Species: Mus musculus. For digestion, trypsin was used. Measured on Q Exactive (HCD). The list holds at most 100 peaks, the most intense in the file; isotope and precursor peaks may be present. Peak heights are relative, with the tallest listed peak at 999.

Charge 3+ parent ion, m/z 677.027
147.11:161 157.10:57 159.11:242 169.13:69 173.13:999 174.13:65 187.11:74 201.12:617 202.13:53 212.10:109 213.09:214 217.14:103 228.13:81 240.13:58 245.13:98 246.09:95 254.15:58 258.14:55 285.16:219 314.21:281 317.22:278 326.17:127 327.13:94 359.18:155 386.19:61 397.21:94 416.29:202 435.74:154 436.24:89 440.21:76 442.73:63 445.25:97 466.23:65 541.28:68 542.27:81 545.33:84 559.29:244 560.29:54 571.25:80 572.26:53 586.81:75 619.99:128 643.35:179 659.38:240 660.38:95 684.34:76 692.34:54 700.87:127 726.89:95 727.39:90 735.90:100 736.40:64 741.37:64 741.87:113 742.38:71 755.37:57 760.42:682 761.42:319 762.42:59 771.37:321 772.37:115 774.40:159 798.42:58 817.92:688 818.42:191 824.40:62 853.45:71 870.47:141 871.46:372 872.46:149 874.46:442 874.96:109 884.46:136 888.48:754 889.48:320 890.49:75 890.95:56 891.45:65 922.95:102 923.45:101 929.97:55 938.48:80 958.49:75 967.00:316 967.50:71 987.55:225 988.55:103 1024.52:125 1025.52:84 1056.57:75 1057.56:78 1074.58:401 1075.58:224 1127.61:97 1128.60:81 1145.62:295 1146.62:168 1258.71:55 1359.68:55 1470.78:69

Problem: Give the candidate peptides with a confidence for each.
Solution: {"TVLMNPN[+0.9840]IASVQTNEVGLK": "90%"}

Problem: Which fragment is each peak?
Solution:
147.11,y1
317.22,y3
159.11,y3(2+)
416.29,y4
545.33,y5
659.38,y6
760.42,y7
888.48,y8
987.55,y9
1074.58,y10
1145.62,y11
1258.71,y12
1470.78,y14
735.90,y14(2+)
201.12,b2
314.21,b3
445.25,b4
559.29,b5
771.37,b7
884.46,b8
870.47,y8-H2O
871.46,y8-NH3
435.74,y8-H2O(2+)
1056.57,y10-H2O
1057.56,y10-NH3
1127.61,y11-H2O
726.89,y14-H2O(2+)
541.28,b5-H2O
542.27,b5-NH3
1024.52,b10-H2O
173.13,a2
157.10,VG internal
187.11,SV internal
212.10,NP internal
213.09,PN[+0.9840] internal
217.14,LM-CO internal
228.13,VQ internal
240.13,ASV-H2O internal
245.13,LM internal
246.09,MN internal
258.14,ASV internal
326.17,PN[+0.9840]I internal
327.13,NPN[+0.9840] internal
359.18,LMN internal
397.21,PN[+0.9840]IA internal
440.21,NPN[+0.9840]I internal
174.13,a2 iso1
202.13,b2 iso1
436.24,y8-H2O(2+) iso1
560.29,b5 iso1
660.38,y6 iso1
727.39,y14-H2O(2+) iso1
736.40,y14(2+) iso1
761.42,y7 iso1
762.42,y7 iso2
772.37,b7 iso1
872.46,y8-NH3 iso1
889.48,y8 iso1
890.49,y8 iso2
988.55,y9 iso1
1025.52,b10-H2O iso1
1075.58,y10 iso1
1146.62,y11 iso1

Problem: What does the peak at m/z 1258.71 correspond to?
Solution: The identity of the m/z 1258.71 peak is y12: the last 12 residues (IASVQTNEVGLK), charge 1+.

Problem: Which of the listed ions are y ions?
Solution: y1, y3, y4, y5, y6, y7, y8, y9, y10, y11, y12 and y14.

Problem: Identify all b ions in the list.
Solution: b2, b3, b4, b5, b7 and b8.